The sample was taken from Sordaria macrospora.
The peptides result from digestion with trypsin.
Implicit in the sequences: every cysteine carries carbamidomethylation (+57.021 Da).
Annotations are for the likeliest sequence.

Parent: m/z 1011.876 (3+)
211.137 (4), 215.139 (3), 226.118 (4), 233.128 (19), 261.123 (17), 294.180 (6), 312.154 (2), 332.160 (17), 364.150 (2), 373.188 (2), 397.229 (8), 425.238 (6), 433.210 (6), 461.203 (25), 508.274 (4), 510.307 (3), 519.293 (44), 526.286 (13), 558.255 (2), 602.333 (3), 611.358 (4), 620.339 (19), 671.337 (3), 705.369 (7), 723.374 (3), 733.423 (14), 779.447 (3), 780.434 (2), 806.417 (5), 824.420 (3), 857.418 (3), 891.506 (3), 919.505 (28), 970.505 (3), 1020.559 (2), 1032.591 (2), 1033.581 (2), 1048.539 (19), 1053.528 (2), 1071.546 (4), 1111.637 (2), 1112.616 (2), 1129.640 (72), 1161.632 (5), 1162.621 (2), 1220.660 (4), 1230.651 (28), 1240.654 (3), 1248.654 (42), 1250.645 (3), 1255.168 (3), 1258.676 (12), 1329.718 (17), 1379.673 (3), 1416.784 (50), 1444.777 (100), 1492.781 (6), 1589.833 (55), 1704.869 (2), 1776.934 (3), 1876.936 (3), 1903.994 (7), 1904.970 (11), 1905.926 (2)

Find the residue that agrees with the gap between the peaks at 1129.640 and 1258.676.
The residue matching the gap of 129.036 is glutamate (E), residue mass 129.043.

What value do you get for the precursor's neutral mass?
From (m/z − 1.00728) × 3 we get 3032.606 Da.

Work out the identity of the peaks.
294.180 -> y2, 519.293 -> y4, 620.339 -> y5, 733.423 -> y6, 919.505 -> y7, 1032.591 -> y8, 1129.640 -> y9, 1258.676 -> y10, 1329.718 -> y11, 1492.781 -> y12, 1589.833 -> y13, 312.154 -> b3, 425.238 -> b4, 526.286 -> b5, 779.447 -> b7, 1048.539 -> b10, 1161.632 -> b11, 1248.654 -> b12, 1444.777 -> b14, 1904.970 -> b18, 602.333 -> y5-H2O, 1111.637 -> y9-H2O, 1112.616 -> y9-NH3, 508.274 -> b5-H2O, 1230.651 -> b12-H2O, 1220.660 -> a12, 1416.784 -> a14, 215.139 -> IT internal, 226.118 -> PQ internal, 233.128 -> PY-CO internal, 261.123 -> PY internal, 332.160 -> PYA internal, 364.150 -> YAE internal, 373.188 -> PQF internal, 461.203 -> PYAE internal, 510.307 -> PLWL internal, 558.255 -> PYAEP internal, 611.358 -> PLWLT internal, 671.337 -> PYAEPL internal

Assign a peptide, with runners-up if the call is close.
1. [Gln->pyro-Glu]-QSIITPRPGDLSPVPYAEPLWLTPQFK	0.99